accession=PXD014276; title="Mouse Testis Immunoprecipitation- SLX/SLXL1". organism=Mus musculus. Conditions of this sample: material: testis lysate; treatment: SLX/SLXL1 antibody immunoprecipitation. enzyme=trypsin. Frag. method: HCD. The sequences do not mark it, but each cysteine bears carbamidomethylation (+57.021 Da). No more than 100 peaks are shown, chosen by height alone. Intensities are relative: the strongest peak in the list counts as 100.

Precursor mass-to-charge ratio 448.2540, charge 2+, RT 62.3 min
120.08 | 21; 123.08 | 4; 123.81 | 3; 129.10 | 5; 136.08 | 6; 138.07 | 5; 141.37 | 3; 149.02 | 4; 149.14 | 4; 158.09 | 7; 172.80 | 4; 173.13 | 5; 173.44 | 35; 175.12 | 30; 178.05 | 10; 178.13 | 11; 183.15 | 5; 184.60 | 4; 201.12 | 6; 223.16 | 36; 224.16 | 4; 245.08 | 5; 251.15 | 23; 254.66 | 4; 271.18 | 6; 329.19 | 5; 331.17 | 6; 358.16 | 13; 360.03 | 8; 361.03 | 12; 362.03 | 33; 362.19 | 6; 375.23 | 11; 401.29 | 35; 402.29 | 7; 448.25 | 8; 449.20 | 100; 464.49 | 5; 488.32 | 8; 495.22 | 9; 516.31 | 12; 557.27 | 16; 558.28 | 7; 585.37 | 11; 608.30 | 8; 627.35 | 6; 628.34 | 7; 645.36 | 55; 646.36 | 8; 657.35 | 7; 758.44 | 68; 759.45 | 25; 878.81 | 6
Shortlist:
- HLEDLIR (99%)
Modified residues: none
Formula: C39H66N12O12
Backbone bonds with an ion: 6 of 6
Protein: Cancer-associated gene 1 protein homolog (Cage1, Q5IR70)
Location: 806-812
Organism: Mus musculus
Order not fixed by the main ion series: none
Fragment matches: 175.12 = y1; 401.29 = y3; 516.31 = y4; 645.36 = y5; 758.44 = y6; 251.15 = b2; 495.22 = b4; 608.30 = b5; 158.09 = y1-NH3; 271.18 = y2-NH3; 627.35 = y5-H2O; 628.34 = y5-NH3; 362.19 = b3-H2O; 223.16 = a2; 448.25 = precursor++; 245.08 = int ED; 358.16 = int LED; 224.16 = a2 13C; 402.29 = y3 13C; 646.36 = y5 13C; 759.45 = y6 13C